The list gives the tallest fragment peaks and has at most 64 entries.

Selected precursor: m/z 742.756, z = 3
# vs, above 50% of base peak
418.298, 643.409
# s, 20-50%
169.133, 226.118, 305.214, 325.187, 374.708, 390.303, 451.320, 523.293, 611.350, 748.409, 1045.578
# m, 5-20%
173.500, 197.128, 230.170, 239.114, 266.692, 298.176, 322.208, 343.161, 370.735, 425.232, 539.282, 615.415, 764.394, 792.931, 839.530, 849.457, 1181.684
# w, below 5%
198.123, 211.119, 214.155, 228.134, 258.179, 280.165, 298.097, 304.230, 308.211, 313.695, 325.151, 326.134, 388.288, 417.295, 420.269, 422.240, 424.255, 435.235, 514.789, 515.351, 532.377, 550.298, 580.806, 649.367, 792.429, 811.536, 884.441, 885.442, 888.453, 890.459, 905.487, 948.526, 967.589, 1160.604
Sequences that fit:
1. [TMTpro]-LPQPVQVDPVTHC[Carbamidomethyl]K[TMTpro] | 99%
PTMs: a TMTpro tag on the N-terminus, carbamidomethylation on C13 and a TMTpro tag on K14; Chemical formula: C87[13C]14H166N22[15N]4O27S; Calculated monoisotopic mass: 2225.2488 Da; Explained intensity: 87%; Bonds covered: 12 of 13; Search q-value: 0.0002
Assignments: y_1 +K[TMTpro] at 451.320; y_2 +C[Carbamidomethyl] at 611.350; y_3 +H at 748.409; y_3²⁺ at 374.708; y_4 +T at 849.457; y_4²⁺ at 425.232; y_5 +V at 948.526; y_6 +P at 1045.578; y_6²⁺ at 523.293; y_7 +D at 1160.604; y_7²⁺ at 580.806; y_11²⁺ at 792.429; b_1 +[TMTpro]-L at 418.298; b_2 +P at 515.351; b_3 +Q at 643.409; b_5 +PV at 839.530; b_6 +Q at 967.589; b_8 +VD at 1181.684; a_1 at 390.303; a_3 at 615.415; a_5 at 811.536; int PV-CO at 169.133; int PV at 197.128; int PQ-CO at 198.123; int TH-CO at 211.119; int PQ at 226.118; int VQ at 228.134; int TH at 239.114; int PVT-H2O at 280.165; int HC[Carbamidomethyl] at 298.097; int PVT at 298.176; int QPV at 325.187; int QVD at 343.161; int PQPV at 422.240; int PVQV at 424.255; int PVTH at 435.235; int PVQVD at 539.282; int PQPVQ at 550.298; int PQPVQV at 649.367; whole tag at 305.214; y_11²⁺ M+1 at 792.931

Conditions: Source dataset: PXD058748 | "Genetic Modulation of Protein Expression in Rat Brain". Sample origin: Rattus norvegicus. Conditions of this sample: material: whole brain. The digestion used trypsin. Spectra were acquired by HCD fragmentation; the instrument was Orbitrap Fusion.